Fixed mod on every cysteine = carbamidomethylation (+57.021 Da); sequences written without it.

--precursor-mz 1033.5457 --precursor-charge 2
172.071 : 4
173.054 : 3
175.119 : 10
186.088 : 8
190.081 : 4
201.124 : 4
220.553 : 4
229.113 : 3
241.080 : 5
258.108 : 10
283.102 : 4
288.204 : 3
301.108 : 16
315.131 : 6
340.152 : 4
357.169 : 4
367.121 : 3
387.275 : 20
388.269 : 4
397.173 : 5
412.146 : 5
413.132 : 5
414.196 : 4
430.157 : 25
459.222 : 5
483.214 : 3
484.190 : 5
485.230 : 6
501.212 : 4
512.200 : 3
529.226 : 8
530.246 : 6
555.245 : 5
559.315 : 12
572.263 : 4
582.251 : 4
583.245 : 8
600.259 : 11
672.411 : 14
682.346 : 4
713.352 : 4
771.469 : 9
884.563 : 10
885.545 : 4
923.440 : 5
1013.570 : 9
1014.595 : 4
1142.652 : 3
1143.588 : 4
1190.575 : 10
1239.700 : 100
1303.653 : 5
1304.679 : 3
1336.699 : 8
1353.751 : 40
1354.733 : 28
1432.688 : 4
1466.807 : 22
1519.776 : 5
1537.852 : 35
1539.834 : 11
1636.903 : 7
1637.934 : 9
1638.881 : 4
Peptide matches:
  DGQEVALNPEELVLGDVIR, probability 50%
  DGQEVALNPEELVIGDVIR, probability 50%
Precursor neutral mass: 2065.077 Da
Assignments under the best match: y11 = 1239.700, y12 = 1353.751, y14 = 1537.852, b4 = 430.157, y13 = 1466.807, y3 = 387.275, y6 = 672.411, y5 = 559.315, b6 = 600.259, y1 = 175.119, y8 = 884.563, internal QE = 258.108, y7 = 771.469, y12-NH3 = 1336.699, b5 = 529.226, b6-NH3 = 583.245, internal GQ = 186.088, y15 = 1636.903, internal GQE = 315.131, b4-NH3 = 413.132, b4-H2O = 412.146, b6-H2O = 582.251, internal GQEV = 414.196, b7 = 713.352, b3-H2O = 283.102, b5-NH3 = 512.200, b2 = 173.054, y10 = 1142.652, y2 = 288.204

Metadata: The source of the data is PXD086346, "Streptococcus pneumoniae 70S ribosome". Sample: Streptococcus pneumoniae TIGR4. The study checks for ribosomal protein bL27 and its N-terminal processing in purified 70S ribosomes of Streptococcus pneumoniae. Ribosomes from wild-type TIGR4 are compared with those from a TIGR4 mutant lacking the Prp protease, one run each. Conditions of this sample: strain: TIGR4; material: purified 70S ribosome; extract: in-gel trypsin digest, three gel slices. Enzyme: trypsin. Instrument for these spectra: Q Exactive HF.